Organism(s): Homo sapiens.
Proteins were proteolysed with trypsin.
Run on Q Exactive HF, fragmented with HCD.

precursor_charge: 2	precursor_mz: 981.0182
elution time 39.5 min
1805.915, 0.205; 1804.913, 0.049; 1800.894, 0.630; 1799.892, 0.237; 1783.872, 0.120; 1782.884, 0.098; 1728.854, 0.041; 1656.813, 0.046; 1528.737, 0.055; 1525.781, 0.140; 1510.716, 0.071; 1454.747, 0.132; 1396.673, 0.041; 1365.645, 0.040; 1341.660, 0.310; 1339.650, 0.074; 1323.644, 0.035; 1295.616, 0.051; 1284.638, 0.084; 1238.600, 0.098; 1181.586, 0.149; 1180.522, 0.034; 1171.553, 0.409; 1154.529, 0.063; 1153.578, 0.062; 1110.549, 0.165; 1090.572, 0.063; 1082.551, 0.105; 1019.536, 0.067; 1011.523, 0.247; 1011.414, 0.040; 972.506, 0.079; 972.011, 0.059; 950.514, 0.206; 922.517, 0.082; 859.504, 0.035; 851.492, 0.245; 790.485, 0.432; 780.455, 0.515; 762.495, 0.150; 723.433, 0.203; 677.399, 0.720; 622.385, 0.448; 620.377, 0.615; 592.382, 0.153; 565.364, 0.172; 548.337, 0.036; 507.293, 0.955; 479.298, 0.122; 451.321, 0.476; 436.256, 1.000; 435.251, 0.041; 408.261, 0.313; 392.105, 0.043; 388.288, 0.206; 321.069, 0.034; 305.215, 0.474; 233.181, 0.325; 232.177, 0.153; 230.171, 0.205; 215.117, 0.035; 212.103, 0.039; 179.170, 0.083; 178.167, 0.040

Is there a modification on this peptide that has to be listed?
Yes. On the peptide: a TMTpro tag on the N-terminus, carbamidomethylation on C6, carbamidomethylation on C7 and a TMTpro tag on K13.

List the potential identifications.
{"[TMTpro]-MALGIC[Carbamidomethyl]C[Carbamidomethyl]AGTGNK[TMTpro]": 0.99}

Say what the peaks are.
mz,ion
305.22,cleaved tag
321.07,internal C[Carbamidomethyl]C[Carbamidomethyl]
392.11,internal C[Carbamidomethyl]C[Carbamidomethyl]A
408.26,a1
436.26,b1
451.32,y1
479.30,a2
507.29,b2
548.34,y2-NH3
565.36,y2
592.38,a3
620.38,b3
622.39,y3
677.40,b4
723.43,y4
780.46,y5
790.49,b5
851.49,y6
922.52,a6
950.51,b6
972.01,precursor-H2O++
972.51,precursor-NH3++
1011.52,y7
1082.55,a7
1110.55,b7
1154.53,y8-NH3
1171.55,y8
1181.59,b8
1238.60,b9
1284.64,y9
1323.64,y10-H2O
1339.65,b10
1341.66,y10
1396.67,b11
1454.75,y11
1510.72,b12
1525.78,y12

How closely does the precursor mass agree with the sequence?
The calculated m/z is 981.0168, so the error is +1.5 ppm.